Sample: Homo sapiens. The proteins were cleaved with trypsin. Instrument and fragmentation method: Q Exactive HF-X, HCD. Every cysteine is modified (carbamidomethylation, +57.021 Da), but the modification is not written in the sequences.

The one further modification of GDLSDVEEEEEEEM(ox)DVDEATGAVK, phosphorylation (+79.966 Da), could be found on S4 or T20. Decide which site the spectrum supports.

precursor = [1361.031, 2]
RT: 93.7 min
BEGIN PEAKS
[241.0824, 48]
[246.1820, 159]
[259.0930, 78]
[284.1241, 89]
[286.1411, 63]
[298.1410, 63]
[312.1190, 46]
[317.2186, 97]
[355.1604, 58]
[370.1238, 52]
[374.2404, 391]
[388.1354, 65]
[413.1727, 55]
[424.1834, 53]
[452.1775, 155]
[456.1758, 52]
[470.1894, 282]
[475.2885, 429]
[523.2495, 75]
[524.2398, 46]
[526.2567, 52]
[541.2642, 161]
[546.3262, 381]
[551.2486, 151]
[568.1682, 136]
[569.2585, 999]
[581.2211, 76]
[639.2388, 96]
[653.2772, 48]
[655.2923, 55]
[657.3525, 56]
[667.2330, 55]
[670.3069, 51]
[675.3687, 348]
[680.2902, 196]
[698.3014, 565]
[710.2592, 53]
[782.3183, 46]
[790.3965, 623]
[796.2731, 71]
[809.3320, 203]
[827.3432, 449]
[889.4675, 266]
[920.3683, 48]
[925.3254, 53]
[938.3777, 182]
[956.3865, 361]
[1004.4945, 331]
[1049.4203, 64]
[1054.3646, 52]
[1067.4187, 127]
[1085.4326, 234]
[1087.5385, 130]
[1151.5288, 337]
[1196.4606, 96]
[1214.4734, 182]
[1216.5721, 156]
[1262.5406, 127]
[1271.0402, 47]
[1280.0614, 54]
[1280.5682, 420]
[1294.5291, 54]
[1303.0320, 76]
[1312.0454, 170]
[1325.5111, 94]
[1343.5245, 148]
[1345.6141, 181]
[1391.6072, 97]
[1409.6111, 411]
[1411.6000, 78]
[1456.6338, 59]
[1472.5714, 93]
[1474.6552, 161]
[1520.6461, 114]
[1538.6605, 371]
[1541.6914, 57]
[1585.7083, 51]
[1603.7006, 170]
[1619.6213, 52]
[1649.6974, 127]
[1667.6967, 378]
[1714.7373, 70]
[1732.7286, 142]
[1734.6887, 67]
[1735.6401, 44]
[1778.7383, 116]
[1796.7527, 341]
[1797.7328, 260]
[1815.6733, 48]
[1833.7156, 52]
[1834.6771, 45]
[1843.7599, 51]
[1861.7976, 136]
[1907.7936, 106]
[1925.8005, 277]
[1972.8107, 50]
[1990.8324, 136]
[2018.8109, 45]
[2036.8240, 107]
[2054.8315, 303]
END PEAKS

Agreement with y_5 at 475.2885, y_8 at 790.3965 and y_12 at 1280.5682 is found for S4 but not for T20. The modified site is S4, giving GDLS(ph)DVEEEEEEEM(ox)DVDEATGAVK.

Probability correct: 99%
Assignments:
241.0824 internal EE-18
246.1820 y_2
259.0930 internal EE
286.1411 b_3
317.2186 y_3
355.1604 b_4-98
370.1238 internal EEE-18
374.2404 y_4
388.1354 internal EEE
470.1894 b_5-98
475.2885 y_5
546.3262 y_6
568.1682 b_5
569.2585 b_6-98
639.2388 a_6
657.3525 y_7-18
667.2330 b_6
675.3687 y_7
698.3014 b_7-98
790.3965 y_8
796.2731 b_7
827.3432 b_8-98
889.4675 y_9
925.3254 b_8
956.3865 b_9-98
1004.4945 y_10
1054.3646 b_9
1085.4326 b_10-98
1151.5288 y_11
1214.4734 b_11-98
1216.5721 y_12-64
1280.5682 y_12
1312.0454 precursor-98^2
1343.5245 b_12-98
1345.6141 y_13-64
1391.6072 y_13-18
1409.6111 y_13
1472.5714 b_13-98
1474.6552 y_14-64
1520.6461 y_14-18
1538.6605 y_14
1603.7006 y_15-64
1649.6974 y_15-18
1667.6967 y_15
1778.7383 y_16-18
1796.7527 y_16
1861.7976 y_17-64
1907.7936 y_17-18
1925.8005 y_17
1990.8324 y_18-64
2036.8240 y_18-18
2054.8315 y_18